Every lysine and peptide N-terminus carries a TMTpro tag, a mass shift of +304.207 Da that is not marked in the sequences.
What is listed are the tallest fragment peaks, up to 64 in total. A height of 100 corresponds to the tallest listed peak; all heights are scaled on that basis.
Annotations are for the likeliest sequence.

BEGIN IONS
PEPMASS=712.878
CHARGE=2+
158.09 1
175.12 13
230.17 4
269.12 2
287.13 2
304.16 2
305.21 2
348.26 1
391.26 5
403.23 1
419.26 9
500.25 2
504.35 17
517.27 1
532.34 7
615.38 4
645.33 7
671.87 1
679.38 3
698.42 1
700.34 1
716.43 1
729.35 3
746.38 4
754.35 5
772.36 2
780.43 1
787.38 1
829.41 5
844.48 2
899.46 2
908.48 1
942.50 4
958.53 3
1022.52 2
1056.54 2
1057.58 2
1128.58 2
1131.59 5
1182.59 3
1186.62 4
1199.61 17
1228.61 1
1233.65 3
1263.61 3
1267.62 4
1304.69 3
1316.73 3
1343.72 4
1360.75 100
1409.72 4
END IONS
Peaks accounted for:
y(1) +R: 175.12
y(2) +E: 304.16
y(3) +V: 403.23
y(4) +N: 517.27
y(5) +Q: 645.33
y(6) +T: 746.38
b(1) +N: 419.26
b(2) +I: 532.34
b(3) +M(+15.99): 679.38
b(4) +T: 780.43
b(5) +Q: 908.48
b(6) +N: 1022.52
y(1)-NH3: 158.09
y(2)-NH3: 287.13
y(4)-NH3: 500.25
y(6)-NH3: 729.35
y(7)-CH4SO: 829.41
y(8)-CH4SO: 942.50
b(3)-CH4SO: 615.38
b(4)-CH4SO: 716.43
b(5)-CH4SO: 844.48
b(6)-CH4SO: 958.53
a(1): 391.26
a(2): 504.35
intact tag: 305.21
Candidates:
#1 NIM(+15.99)TQNVER (secure, 99%)
Modifications: oxidation on M3 | Formula: C52[13C]7H102N16[15N]2O20S | Calculated mass: 1423.7414 Da | Intensity explained: 36% | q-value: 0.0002 | Source protein: Vesicle-associated membrane protein 8 (Vamp8, O70404) | Location: 25-33

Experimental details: Sample species: Mus musculus. Sample details: strain: C57BL/6J; genotype: wild type; mixed in run: ages 6, 15, 24 and 30 months. Peptides were produced with trypsin as the protease. Spectra were acquired on Orbitrap Fusion Lumos.